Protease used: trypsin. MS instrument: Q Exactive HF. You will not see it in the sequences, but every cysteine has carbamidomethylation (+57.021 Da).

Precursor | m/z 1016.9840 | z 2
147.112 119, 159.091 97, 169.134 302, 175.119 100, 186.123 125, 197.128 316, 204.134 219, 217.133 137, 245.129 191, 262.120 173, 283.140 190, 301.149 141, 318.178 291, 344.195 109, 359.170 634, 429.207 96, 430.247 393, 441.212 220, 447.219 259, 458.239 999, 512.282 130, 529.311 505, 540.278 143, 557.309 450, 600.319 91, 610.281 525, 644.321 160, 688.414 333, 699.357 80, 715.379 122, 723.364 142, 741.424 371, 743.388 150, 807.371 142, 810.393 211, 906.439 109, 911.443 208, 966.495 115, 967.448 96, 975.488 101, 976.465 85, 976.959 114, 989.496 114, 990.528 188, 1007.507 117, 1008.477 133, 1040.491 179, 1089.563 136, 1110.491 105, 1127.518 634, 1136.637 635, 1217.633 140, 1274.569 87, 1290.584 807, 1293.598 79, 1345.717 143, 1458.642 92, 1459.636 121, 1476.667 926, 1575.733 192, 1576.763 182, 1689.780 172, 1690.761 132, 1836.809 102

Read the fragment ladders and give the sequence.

At charge 2+, a precursor m/z of 1016.9840 gives a neutral mass of 2031.953 Da.

The y series is read from the C-terminus and starts from water plus a proton (19.018):
y1 147.112: +128.094 = K
y2 204.134: +57.022 = G
y3 318.178: +114.044 = N
y4 447.219: +129.041 = E
y5 610.281: +163.062 = Y
y6 723.364: +113.083 = L/I
y7 810.393: +87.029 = S
y8 911.443: +101.050 = T
y9 1040.491: +129.048 = E
y10 1127.518: +87.027 = S
y11 1290.584: +163.066 = Y
y12 1476.667: +186.083 = W
y13 1575.733: +99.066 = V
y14 1689.780: +114.047 = N
Step from the final y ion to the whole peptide (MH+): 343.18 = an unread stretch

Here is the b series, read from the N-terminus and starting from a proton (1.007):
b2 197.128: +196.121 = a gap (could be P + V, in either order)
b3 344.195: +147.067 = F
b4 458.239: +114.044 = N
b5 557.309: +99.070 = V
b6 743.388: +186.079 = W
b7 906.439: +163.051 = Y

Reading, N- to C-terminus: [196.121 Da]FNVWYSETSLYENGK (unresolved stretches are given as masses). Mass does not tell L from I, so L stands for either.

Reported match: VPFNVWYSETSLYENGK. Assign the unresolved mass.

VP accounts for the 196.121 gap (calc. 196.121).
Calculated mass 2031.958 Da; observed 2031.953 Da.

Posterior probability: 99%
Annotated peaks: [(147.112, "y1"), (159.091, "imm(W)"), (169.134, "a2"), (186.123, "y2-H2O"), (197.128, "b2"), (204.134, "y2"), (217.133, "internal PF-CO"), (245.129, "internal PF"), (262.120, "internal FN"), (301.149, "y3-NH3"), (318.178, "y3"), (344.195, "b3"), (359.170, "internal PFN"), (429.207, "y4-H2O"), (430.247, "a4"), (441.212, "b4-NH3"), (447.219, "y4"), (458.239, "b4"), (529.311, "a5"), (540.278, "b5-NH3"), (557.309, "b5"), (610.281, "y5"), (644.321, "internal PFNVW"), (723.364, "y6"), (743.388, "b6"), (810.393, "y7"), (906.439, "b7"), (911.443, "y8"), (967.448, "y16^2"), (976.465, "b8-NH3"), (1008.477, "parent-NH3^2"), (1040.491, "y9"), (1110.491, "y10-NH3"), (1127.518, "y10"), (1290.584, "y11"), (1293.598, "b11-NH3"), (1458.642, "y12-H2O"), (1459.636, "y12-NH3"), (1476.667, "y12"), (1575.733, "y13"), (1689.780, "y14")]